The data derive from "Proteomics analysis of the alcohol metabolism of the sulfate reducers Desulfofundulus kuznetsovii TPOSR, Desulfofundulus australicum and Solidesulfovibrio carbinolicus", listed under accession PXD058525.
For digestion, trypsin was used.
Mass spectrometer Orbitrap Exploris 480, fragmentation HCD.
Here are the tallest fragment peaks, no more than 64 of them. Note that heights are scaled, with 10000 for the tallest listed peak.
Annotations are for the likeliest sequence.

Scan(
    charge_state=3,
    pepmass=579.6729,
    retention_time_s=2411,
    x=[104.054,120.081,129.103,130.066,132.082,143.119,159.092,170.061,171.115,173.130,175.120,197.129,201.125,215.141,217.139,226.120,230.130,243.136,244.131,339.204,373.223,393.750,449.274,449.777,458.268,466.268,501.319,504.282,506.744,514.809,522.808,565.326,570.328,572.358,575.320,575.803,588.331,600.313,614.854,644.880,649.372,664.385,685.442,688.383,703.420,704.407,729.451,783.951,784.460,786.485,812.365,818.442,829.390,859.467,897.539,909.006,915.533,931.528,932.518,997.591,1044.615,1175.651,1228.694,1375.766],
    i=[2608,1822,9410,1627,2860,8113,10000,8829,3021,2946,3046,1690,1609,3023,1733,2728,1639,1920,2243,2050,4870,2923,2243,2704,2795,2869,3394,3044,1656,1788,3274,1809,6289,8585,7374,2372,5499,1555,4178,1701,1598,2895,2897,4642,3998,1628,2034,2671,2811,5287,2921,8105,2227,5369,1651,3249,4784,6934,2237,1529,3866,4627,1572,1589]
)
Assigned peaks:
m/z 175.120: y1 +R
m/z 373.223: y3 +PT
m/z 501.319: y4 +K
m/z 572.358: y5 +A
m/z 685.442: y6 +L
m/z 786.485: y7 +T
m/z 393.750: y7^2
m/z 915.533: y8 +E
m/z 458.268: y8^2
m/z 514.809: y9^2 +L
m/z 1228.694: y11 +AE
m/z 614.854: y11^2
m/z 664.385: y12^2 +V
m/z 783.951: y15^2 +AS[Dehydrated]V
m/z 171.115: b2 +AV
m/z 570.328: y10-18^2
m/z 143.119: a2
m/z 339.204: internal-VAS[Dehydrated]V
Suggested sequence: AVAS[Dehydrated]VVAELETLAKPTR
P(correct): 85%
Could also be: something unlisted - 15%
Error: +7.8 ppm; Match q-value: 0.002